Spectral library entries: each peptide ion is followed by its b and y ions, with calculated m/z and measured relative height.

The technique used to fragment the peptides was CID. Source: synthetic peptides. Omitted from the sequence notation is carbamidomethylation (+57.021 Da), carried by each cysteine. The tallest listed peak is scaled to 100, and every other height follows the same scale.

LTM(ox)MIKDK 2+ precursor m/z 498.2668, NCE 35
BEGIN PEAKS
x: 147.113 | int: 9 | id: y1
x: 215.139 | int: 19 | id: b2
x: 252.163 | int: 3 | id: y4 2+
x: 262.140 | int: 18 | id: y2
x: 362.174 | int: 11 | id: b3
x: 390.235 | int: 31 | id: y3
x: 391.201 | int: 58 | id: y6 2+
x: 425.214 | int: 21 | id: b7 2+
x: 441.725 | int: 100 | id: y7 2+
x: 493.215 | int: 4 | id: b4
x: 503.319 | int: 13 | id: y4
x: 606.299 | int: 13 | id: b5
x: 634.359 | int: 39 | id: y5
x: 734.394 | int: 8 | id: b6
x: 781.395 | int: 55 | id: y6
x: 849.421 | int: 37 | id: b7
x: 882.442 | int: 9 | id: y7
END PEAKS

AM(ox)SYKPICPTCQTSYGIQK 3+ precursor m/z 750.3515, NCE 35
BEGIN PEAKS
x: 219.080 | int: 1 | id: b2
x: 223.142 | int: 1 | id: y4 2+
x: 275.171 | int: 10 | id: y2
x: 299.139 | int: 4 | id: b5 2+
x: 306.112 | int: 3 | id: b3
x: 348.190 | int: 1 | id: y6 2+
x: 388.255 | int: 8 | id: y3
x: 404.207 | int: 3 | id: b7 2+
x: 445.277 | int: 14 | id: y4
x: 462.743 | int: 2 | id: y8 2+
x: 469.175 | int: 10 | id: b4
x: 484.222 | int: 21 | id: b8 2+
x: 532.749 | int: 10 | id: b9 2+
x: 542.758 | int: 4 | id: y9 2+
x: 583.273 | int: 21 | id: b10 2+
x: 593.282 | int: 11 | id: y10 2+
x: 597.270 | int: 10 | id: b5
x: 608.340 | int: 19 | id: y5
x: 641.808 | int: 100 | id: y11 2+
x: 663.288 | int: 33 | id: b11 2+
x: 694.323 | int: 14 | id: b6
x: 695.372 | int: 31 | id: y6
x: 727.317 | int: 20 | id: b12 2+
x: 777.841 | int: 8 | id: b13 2+
x: 778.366 | int: 8 | id: y13 2+
x: 796.420 | int: 41 | id: y7
x: 807.407 | int: 27 | id: b7
x: 821.357 | int: 13 | id: b14 2+
x: 826.892 | int: 10 | id: y14 2+
x: 890.940 | int: 12 | id: y15 2+
x: 902.889 | int: 15 | id: b15 2+
x: 924.479 | int: 26 | id: y8
x: 931.400 | int: 13 | id: b16 2+
x: 967.438 | int: 60 | id: b8
x: 987.942 | int: 47 | id: b17 2+
x: 1051.971 | int: 23 | id: b18 2+
x: 1064.490 | int: 5 | id: b9
x: 1084.509 | int: 18 | id: y9
x: 1089.505 | int: 4 | id: y18 2+
x: 1165.538 | int: 7 | id: b10
x: 1185.557 | int: 3 | id: y10
x: 1282.610 | int: 20 | id: y11
x: 1325.569 | int: 5 | id: b11
x: 1453.627 | int: 1 | id: b12
END PEAKS

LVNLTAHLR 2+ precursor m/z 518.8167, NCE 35
BEGIN PEAKS
x: 175.119 | int: 7 | id: y1
x: 213.160 | int: 14 | id: b2
x: 288.203 | int: 13 | id: y2
x: 299.177 | int: 2 | id: y5 2+
x: 327.203 | int: 28 | id: b3
x: 355.719 | int: 3 | id: y6 2+
x: 375.219 | int: 2 | id: b7 2+
x: 412.741 | int: 100 | id: y7 2+
x: 425.262 | int: 32 | id: y3
x: 440.287 | int: 25 | id: b4
x: 462.275 | int: 24 | id: y8 2+
x: 496.299 | int: 43 | id: y4
x: 541.334 | int: 5 | id: b5
x: 597.347 | int: 75 | id: y5
x: 612.372 | int: 3 | id: b6
x: 710.431 | int: 25 | id: y6
x: 749.430 | int: 10 | id: b7
x: 824.474 | int: 69 | id: y7
x: 862.515 | int: 9 | id: b8
x: 923.542 | int: 2 | id: y8
END PEAKS

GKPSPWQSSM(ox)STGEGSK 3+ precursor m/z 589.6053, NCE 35
BEGIN PEAKS
x: 186.124 | int: 10 | id: b2
x: 234.134 | int: 1 | id: b5 2+
x: 234.145 | int: 1 | id: y2
x: 239.119 | int: 1 | id: y5 2+
x: 283.176 | int: 1 | id: b3
x: 291.166 | int: 3 | id: y3
x: 327.174 | int: 2 | id: b6 2+
x: 333.159 | int: 1 | id: y7 2+
x: 370.208 | int: 5 | id: b4
x: 391.203 | int: 7 | id: b7 2+
x: 406.676 | int: 8 | id: y8 2+
x: 420.209 | int: 3 | id: y4
x: 450.192 | int: 9 | id: y9 2+
x: 467.261 | int: 2 | id: b5
x: 477.230 | int: 11 | id: y5
x: 478.235 | int: 6 | id: b9 2+
x: 493.708 | int: 11 | id: y10 2+
x: 551.753 | int: 11 | id: b10 2+
x: 557.738 | int: 15 | id: y11 2+
x: 578.278 | int: 30 | id: y6
x: 595.269 | int: 1 | id: b11 2+
x: 645.793 | int: 1 | id: b12 2+
x: 650.777 | int: 4 | id: y12 2+
x: 653.341 | int: 7 | id: b6
x: 665.310 | int: 29 | id: y7
x: 674.304 | int: 2 | id: b13 2+
x: 699.304 | int: 30 | id: y13 2+
x: 738.825 | int: 5 | id: b14 2+
x: 742.820 | int: 2 | id: y14 2+
x: 767.336 | int: 2 | id: b15 2+
x: 781.399 | int: 9 | id: b7
x: 791.346 | int: 100 | id: y15 2+
x: 810.852 | int: 3 | id: b16 2+
x: 812.345 | int: 15 | id: y8
x: 855.394 | int: 1 | id: y16 2+
x: 868.431 | int: 6 | id: b8
x: 899.378 | int: 8 | id: y9
x: 955.463 | int: 2 | id: b9
x: 986.410 | int: 15 | id: y10
x: 1102.499 | int: 1 | id: b10
x: 1114.468 | int: 1 | id: y11
x: 1189.531 | int: 1 | id: b11
x: 1397.600 | int: 1 | id: y13
END PEAKS

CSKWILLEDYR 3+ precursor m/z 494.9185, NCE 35
BEGIN PEAKS
x: 175.119 | int: 21 | id: y1
x: 227.108 | int: 8 | id: y3 2+
x: 248.070 | int: 3 | id: b2
x: 291.630 | int: 2 | id: y4 2+
x: 338.168 | int: 55 | id: b5 2+
x: 338.182 | int: 55 | id: y2
x: 348.172 | int: 50 | id: y5 2+
x: 376.165 | int: 6 | id: b3
x: 394.710 | int: 72 | id: b6 2+
x: 404.714 | int: 50 | id: y6 2+
x: 451.252 | int: 98 | id: b7 2+
x: 453.209 | int: 36 | id: y3
x: 461.256 | int: 4 | id: y7 2+
x: 515.773 | int: 21 | id: b8 2+
x: 554.295 | int: 3 | id: y8 2+
x: 562.244 | int: 5 | id: b4
x: 573.287 | int: 56 | id: b9 2+
x: 582.252 | int: 100 | id: y4
x: 618.343 | int: 16 | id: y9 2+
x: 654.818 | int: 33 | id: b10 2+
x: 661.859 | int: 5 | id: y10 2+
x: 675.328 | int: 39 | id: b5
x: 695.336 | int: 82 | id: y5
x: 788.412 | int: 50 | id: b6
x: 808.420 | int: 12 | id: y6
x: 901.496 | int: 8 | id: b7
x: 921.504 | int: 1 | id: y7
x: 1107.583 | int: 1 | id: y8
x: 1145.566 | int: 1 | id: b9
END PEAKS